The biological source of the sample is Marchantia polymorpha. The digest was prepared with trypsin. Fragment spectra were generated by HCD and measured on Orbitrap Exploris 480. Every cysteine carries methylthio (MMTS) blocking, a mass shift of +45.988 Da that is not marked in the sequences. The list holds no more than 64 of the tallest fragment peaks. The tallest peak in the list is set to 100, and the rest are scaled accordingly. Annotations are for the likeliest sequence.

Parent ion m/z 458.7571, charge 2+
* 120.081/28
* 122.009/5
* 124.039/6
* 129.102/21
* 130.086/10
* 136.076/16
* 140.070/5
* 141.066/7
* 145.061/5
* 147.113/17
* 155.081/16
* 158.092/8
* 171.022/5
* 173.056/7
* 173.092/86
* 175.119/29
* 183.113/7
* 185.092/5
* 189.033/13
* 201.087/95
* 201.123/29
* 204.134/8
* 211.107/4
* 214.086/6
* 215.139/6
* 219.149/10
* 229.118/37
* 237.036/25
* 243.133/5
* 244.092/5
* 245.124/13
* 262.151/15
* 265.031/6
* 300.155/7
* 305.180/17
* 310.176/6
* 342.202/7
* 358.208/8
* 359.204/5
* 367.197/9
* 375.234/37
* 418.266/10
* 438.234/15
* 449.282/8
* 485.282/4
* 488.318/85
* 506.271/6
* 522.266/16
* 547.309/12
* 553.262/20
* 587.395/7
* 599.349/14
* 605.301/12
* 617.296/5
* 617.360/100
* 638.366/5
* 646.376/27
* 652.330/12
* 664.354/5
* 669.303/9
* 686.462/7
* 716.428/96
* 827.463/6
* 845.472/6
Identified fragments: y1+ 175.119, y2+ 262.151, y3+ 375.234, y4+ 488.318, y5+ 617.360, y6+ 716.428, y7+ 845.472, b2+ 201.087, b3+ 300.155, y1-NH3+ 158.092, y2-NH3+ 245.124, y3-NH3+ 358.208, y5-H2O+ 599.349, y7-H2O+ 827.463, a2+ 173.092, IS-H2O internal 183.113, IS internal 201.123, EV-H2O internal 211.107, EI-CO internal 215.139, EV internal 229.118, EI internal 243.133, VEI internal 342.202
Possible peptides:
- AEVEIISR (confidence 99%)
Elemental formula: C39H69N11O14
Error: -3.2 ppm
Cleavages seen: 7 of 7
Organism: Marchantia polymorpha
Neutral mass: 915.500 Da
Order taken from the database: none